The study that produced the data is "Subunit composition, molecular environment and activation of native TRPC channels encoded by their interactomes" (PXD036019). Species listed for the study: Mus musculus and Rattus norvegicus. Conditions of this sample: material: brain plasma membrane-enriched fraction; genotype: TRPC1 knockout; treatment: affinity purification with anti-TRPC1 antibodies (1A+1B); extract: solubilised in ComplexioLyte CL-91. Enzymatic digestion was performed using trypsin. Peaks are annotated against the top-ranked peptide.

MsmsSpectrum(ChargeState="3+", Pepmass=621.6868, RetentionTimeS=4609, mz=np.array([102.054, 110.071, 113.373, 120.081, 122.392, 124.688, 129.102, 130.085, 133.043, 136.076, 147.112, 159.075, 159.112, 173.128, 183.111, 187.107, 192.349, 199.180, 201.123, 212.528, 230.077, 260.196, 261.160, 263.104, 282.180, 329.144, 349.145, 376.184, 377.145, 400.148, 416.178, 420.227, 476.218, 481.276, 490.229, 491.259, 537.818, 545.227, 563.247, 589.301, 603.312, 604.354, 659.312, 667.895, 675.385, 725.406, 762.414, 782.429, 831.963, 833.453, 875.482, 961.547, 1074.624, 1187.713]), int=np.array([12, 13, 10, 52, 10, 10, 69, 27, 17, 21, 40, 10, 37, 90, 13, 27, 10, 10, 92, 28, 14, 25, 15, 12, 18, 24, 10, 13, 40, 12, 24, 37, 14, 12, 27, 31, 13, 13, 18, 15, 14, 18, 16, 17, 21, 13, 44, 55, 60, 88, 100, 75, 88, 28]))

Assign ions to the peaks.
y1+ +K 147.112 | y2+ +L 260.196 | y3+ +C[+57.0215] 420.227 | y4+ +A 491.259 | y5+ +L 604.354 | y6+ +A 675.385 | y7+ +S 762.414 | y8+ +A 833.453 | y9+ +K 961.547 | y9++ 481.276 | y10+ +I 1074.624 | y10++ 537.818 | y11+ +I 1187.713 | y12++ +F 667.895 | y13++ +D 725.406 | y14++ +N 782.429 | y15++ +V 831.963 | y16++ +S 875.482 | b2+ +IS 201.123 | y1-H2O+ 129.102 | y1-NH3+ 130.085 | b2-H2O+ 183.111 | b3-H2O+ 282.180 | a2+ 173.128 | AS internal 159.075 | SV-CO internal 159.112 | SV internal 187.107 | ND internal 230.077 | FI internal 261.160 | DF internal 263.104 | VND internal 329.144 | DFI internal 376.184 | NDF internal 377.145 | SVND internal 416.178 | VNDF internal 476.218 | NDFI internal 490.229 | imm F 120.081 | imm C(cam) 133.043

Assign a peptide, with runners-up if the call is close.
ISVNDFIIKASALAC[+57.0215]LK (prob. 0.99)

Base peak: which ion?
Identity of m/z 875.482: y16++ - the last 16 residues (SVNDFIIKASALACLK), charge 2+.